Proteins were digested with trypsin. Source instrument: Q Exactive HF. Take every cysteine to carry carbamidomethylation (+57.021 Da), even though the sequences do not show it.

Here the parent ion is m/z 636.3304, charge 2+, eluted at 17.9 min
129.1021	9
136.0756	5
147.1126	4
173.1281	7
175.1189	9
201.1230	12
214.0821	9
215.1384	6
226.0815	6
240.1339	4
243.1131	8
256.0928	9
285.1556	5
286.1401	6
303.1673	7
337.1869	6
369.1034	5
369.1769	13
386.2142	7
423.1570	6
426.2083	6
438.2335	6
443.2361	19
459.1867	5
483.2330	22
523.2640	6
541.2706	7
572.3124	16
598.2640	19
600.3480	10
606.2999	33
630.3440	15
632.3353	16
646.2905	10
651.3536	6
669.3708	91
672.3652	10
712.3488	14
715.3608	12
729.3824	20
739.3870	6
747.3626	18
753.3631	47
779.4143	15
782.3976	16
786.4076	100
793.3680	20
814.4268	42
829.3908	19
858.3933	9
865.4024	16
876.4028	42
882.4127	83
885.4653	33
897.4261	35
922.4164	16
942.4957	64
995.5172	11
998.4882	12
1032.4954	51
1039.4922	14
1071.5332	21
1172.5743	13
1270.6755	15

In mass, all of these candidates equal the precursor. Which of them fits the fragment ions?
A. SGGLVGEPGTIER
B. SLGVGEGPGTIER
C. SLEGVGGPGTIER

C; SLEGVGGPGTIER. Per candidate, the matched b and y ions number 2 for A, 5 for B and 9 for C.

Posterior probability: 0.99
Peak labels:
a(2) 173.1281
y(1) 175.1189
b(2) 201.1230
int(EGV) 286.1401
b(4)-H2O 369.1769
y(9)^2 443.2361
y(6) 672.3652
y(7)-NH3 712.3488
y(7) 729.3824
y(8) 786.4076
y(9) 885.4653
y(10) 942.4957
y(11) 1071.5332